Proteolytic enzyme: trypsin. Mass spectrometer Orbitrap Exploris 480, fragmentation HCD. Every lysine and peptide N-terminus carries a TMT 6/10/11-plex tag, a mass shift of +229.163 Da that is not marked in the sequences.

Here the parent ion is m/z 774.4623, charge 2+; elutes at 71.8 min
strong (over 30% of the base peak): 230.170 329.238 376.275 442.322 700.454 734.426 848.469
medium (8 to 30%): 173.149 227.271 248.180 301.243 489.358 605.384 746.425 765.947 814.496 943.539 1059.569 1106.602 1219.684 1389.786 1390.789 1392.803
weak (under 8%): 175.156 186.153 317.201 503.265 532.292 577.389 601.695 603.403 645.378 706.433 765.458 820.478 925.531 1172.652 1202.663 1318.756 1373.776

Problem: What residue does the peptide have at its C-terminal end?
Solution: Lysine (K)

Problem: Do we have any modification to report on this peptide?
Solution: No modification to report.

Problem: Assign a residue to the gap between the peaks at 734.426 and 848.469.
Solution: Gap of 114.043 observed, consistent with residue mass 114.043 for asparagine (N).

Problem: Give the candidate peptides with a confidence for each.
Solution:
  VLYENPNLK, probability 99%

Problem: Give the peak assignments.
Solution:
230.170 → tag ion
301.243 → a1
329.238 → b1
376.275 → y1
442.322 → b2
489.358 → y2
577.389 → a3
603.403 → y3
605.384 → b3
700.454 → y4
706.433 → a4
734.426 → b4
765.458 → parent-18^2
765.947 → parent-17^2
814.496 → y5
820.478 → a5
848.469 → b5
925.531 → y6-18
943.539 → y6
1059.569 → b7
1106.602 → y7
1172.652 → b8
1202.663 → y8-17
1219.684 → y8

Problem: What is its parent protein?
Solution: Cytoplasmic dynein 1 heavy chain 1 (DYNC1H1, Q14204), residues 3839 to 3847.

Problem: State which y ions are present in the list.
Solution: y1, y2, y3, y4, y5, y6, y7 and y8.

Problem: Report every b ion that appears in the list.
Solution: b1, b2, b3, b4, b5, b7 and b8.

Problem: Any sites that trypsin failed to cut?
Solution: No.